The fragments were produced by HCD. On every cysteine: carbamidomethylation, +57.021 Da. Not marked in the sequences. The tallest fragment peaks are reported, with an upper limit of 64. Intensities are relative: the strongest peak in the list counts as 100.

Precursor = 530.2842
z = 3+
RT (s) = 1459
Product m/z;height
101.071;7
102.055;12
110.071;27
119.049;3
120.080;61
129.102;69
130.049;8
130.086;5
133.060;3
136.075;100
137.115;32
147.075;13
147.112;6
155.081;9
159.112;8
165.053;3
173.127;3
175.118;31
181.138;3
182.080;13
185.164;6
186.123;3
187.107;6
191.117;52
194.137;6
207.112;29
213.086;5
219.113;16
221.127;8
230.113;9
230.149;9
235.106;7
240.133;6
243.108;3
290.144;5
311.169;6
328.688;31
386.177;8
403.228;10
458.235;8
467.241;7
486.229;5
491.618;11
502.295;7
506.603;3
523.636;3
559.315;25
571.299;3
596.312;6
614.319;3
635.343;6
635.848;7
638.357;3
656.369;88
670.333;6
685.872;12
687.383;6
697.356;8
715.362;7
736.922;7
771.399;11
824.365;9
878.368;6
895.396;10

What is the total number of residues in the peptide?
A total of 14 residues.

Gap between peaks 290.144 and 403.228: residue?
Between the peaks lies a gap of 113.084, matching leucine or isoleucine (L/I), for which the residue mass is 113.084.

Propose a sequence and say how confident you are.
- AFTKNQKDPGVLDR 0.99

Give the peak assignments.
| m/z | ion |
|---|---|
| 175.118 | y1 |
| 290.144 | y2 |
| 403.228 | y3 |
| 502.295 | y4 |
| 559.315 | y5 |
| 656.369 | y6 |
| 328.688 | y6²⁺ |
| 771.399 | y7 |
| 571.299 | y10²⁺ |
| 635.343 | y11²⁺ |
| 685.872 | y12²⁺ |
| 506.603 | y13³⁺ |
| 219.113 | b2 |
| 467.241 | b8²⁺ |
| 638.357 | y6-H2O |
| 458.235 | b8-H2O²⁺ |
| 191.117 | a2 |
| 155.081 | internal PG |
| 213.086 | internal DP |
| 230.149 | internal TK |
| 243.108 | internal NQ |
| 486.229 | internal NQKD |
| 101.071 | imm. Q |
| 120.080 | imm. F |
| 635.848 | y11²⁺ iso1 |